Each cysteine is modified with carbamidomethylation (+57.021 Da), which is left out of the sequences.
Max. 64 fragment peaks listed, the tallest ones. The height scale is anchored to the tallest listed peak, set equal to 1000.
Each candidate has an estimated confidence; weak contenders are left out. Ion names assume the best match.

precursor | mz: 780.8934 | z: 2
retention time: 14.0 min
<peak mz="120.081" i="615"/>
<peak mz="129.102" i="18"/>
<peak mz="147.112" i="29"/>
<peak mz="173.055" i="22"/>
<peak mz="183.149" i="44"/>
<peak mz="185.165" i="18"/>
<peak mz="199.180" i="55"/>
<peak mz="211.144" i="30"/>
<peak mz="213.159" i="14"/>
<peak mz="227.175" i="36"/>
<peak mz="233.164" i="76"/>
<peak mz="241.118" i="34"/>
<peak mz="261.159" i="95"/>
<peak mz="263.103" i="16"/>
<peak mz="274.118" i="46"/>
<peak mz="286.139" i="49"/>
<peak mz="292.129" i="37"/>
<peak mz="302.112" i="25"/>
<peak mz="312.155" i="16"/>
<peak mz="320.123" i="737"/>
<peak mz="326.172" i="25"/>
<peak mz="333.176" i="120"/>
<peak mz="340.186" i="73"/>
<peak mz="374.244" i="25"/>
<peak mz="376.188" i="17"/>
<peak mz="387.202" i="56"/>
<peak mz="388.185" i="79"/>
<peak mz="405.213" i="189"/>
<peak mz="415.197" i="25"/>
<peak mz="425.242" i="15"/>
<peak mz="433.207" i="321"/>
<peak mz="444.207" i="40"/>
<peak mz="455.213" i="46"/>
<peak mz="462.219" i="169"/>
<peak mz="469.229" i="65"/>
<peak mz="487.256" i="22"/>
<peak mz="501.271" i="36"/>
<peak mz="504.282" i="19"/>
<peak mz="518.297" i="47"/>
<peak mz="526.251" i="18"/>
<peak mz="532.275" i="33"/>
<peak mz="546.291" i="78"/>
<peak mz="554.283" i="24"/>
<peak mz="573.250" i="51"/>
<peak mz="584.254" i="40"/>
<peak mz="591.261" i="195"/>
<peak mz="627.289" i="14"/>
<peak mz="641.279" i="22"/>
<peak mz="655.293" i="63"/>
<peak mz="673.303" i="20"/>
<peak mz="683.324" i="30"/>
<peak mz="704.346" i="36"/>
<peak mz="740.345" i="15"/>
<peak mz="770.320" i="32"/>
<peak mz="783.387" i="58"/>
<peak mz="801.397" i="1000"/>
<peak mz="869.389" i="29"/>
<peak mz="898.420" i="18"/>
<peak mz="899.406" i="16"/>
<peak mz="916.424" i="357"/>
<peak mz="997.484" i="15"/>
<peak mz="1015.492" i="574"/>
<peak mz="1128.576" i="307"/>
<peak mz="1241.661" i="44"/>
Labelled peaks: [(801.397, "y7"), (320.123, "b3"), (120.081, "imm. F"), (1015.492, "y9"), (916.424, "y8"), (433.207, "b4"), (1128.576, "y10"), (591.261, "y5"), (405.213, "a4"), (462.219, "y4"), (333.176, "y3"), (261.159, "internal FL"), (546.291, "b5"), (233.164, "internal FL-CO"), (340.186, "internal PIE"), (469.229, "internal PIEE"), (655.293, "internal PIEEGE"), (783.387, "y7-H2O"), (199.180, "internal LI-CO"), (573.250, "y5-H2O"), (518.297, "a5"), (455.213, "internal DPIE"), (183.149, "internal PI-CO"), (1241.661, "y11"), (444.207, "y4-H2O"), (292.129, "a3"), (227.175, "internal LI"), (704.346, "y6"), (211.144, "internal PI"), (147.112, "y1"), (374.244, "internal FLI"), (415.197, "b4-H2O"), (302.112, "b3-H2O"), (326.172, "internal DPI"), (173.055, "b2"), (129.102, "y1-H2O"), (898.420, "y8-H2O"), (526.251, "internal PIEEG"), (185.165, "internal IV-CO"), (376.188, "internal DFL"), (899.406, "y8-NH3"), (263.103, "internal DF"), (312.155, "internal VDP"), (997.484, "y9-H2O"), (425.242, "internal IVDP"), (213.159, "internal IV")]
Suggested sequence: GDFLIVDPIEEGEK, probability 99%
Formula: C70H109N15O25 | Mass error: +0.2 ppm | Matched intensity: 91% | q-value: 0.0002 | Order taken from the database: G1-D2, G12-E13

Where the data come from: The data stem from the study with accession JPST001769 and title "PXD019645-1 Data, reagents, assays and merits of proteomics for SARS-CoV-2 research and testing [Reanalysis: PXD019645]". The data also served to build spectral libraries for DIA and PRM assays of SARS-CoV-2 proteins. Protein cleavage by trypsin. Spectra from Orbitrap Fusion Lumos.